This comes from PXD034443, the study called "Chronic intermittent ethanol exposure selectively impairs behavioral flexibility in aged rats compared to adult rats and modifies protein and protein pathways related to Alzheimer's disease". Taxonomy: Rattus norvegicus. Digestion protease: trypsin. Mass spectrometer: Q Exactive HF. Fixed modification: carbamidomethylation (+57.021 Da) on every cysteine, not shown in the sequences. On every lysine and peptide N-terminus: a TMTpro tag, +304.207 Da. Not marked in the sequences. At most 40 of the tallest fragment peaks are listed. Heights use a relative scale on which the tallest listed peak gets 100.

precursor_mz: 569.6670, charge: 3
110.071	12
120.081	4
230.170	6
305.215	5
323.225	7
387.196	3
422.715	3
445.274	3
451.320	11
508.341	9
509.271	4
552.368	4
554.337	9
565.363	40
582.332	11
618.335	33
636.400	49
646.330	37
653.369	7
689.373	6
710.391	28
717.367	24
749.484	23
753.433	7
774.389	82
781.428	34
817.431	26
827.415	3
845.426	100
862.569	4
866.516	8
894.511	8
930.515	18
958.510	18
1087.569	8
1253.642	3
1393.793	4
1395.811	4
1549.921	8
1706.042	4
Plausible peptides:
1) M[Oxidation]GHAGAIIAGGK - high
Chemical formula: C62[13C]14H129N17[15N]4O20S
Theoretical neutral mass: 1705.9795 Da
Precursor error: -0.2 ppm
Bonds covered: 10 of 11
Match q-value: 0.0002
Protein: Succinate--CoA ligase [ADP/GDP-forming] subunit alpha, mitochondrial (Suclg1, P13086)
Location: 297-308
Organism: Rattus norvegicus
Peak assignments: b6+ at 845.43, b5+ at 774.39, y4+ at 636.40, y3+ at 565.36, b3+ at 646.33, b6-CH4SO+ at 781.43, a3+ at 618.34, b5-CH4SO+ at 710.39, a6+ at 817.43, b4+ at 717.37, y5+ at 749.48, b7+ at 958.51, a7+ at 930.52, immonium H at 110.07, b3-CH4SO+ at 582.33, y1+ at 451.32, y2+ at 508.34, b7-CH4SO+ at 894.51, b4-CH4SO+ at 653.37, a4+ at 689.37, tag ion at 305.22, b2+ at 509.27, y6+ at 862.57, b2-CH4SO+ at 445.27, b6-H2O+ at 827.42